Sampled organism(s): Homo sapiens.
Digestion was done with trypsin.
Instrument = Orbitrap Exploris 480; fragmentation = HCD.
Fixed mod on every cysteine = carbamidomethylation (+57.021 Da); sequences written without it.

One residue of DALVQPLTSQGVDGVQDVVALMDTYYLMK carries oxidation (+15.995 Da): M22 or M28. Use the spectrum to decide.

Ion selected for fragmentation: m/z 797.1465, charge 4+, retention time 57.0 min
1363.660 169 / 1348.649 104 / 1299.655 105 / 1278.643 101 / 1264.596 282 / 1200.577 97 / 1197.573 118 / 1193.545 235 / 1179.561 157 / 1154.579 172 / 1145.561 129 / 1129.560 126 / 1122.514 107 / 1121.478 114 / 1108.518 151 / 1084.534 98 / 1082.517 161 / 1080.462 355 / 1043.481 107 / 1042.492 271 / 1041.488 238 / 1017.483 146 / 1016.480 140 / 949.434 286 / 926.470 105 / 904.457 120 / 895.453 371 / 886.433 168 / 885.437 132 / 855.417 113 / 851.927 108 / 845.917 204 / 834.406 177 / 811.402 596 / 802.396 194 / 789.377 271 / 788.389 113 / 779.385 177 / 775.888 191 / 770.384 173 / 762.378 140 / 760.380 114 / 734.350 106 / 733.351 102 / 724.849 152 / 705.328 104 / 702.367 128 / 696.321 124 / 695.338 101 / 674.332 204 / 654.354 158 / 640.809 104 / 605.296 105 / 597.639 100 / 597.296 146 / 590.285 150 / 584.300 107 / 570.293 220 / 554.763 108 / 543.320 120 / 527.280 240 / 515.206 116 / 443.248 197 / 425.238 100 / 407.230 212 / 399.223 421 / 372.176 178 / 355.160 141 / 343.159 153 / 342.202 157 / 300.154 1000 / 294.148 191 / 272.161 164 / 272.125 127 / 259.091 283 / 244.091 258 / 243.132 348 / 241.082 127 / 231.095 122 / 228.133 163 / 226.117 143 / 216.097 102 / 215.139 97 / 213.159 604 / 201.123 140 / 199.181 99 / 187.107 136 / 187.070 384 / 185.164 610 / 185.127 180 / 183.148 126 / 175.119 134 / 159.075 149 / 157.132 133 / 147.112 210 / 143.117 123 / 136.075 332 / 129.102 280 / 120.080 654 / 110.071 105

The modification is located at M28, i.e. DALVQPLTSQGVDGVQDVVALMDTYYLM[Oxidation]K. y3 at 407.230, y4 at 570.293 and y7 at 949.434 can be matched with the modification on M28, but not with it on M22.

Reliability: almost certain, 99%
Peak assignments: 129.10 (y1-H2O); 136.08 (imm(Y)); 147.11 (y1); 159.08 (a2); 187.07 (b2); 272.13 (internal GVD); 272.16 (a3); 294.15 (y2); 300.15 (b3); 343.16 (internal VQD); 399.22 (b4); 407.23 (y3); 527.28 (b5); 570.29 (y4); 584.30 (internal PLTSQG); 733.35 (y5); 789.38 (y13(2+)); 834.41 (y6); 949.43 (y7); 1080.46 (y8); 1122.51 (y20-NH3(2+)); 1129.56 (y9-CH4SO); 1193.55 (y9); 1264.60 (y10); 1299.66 (y11-CH4SO); 1363.66 (y11)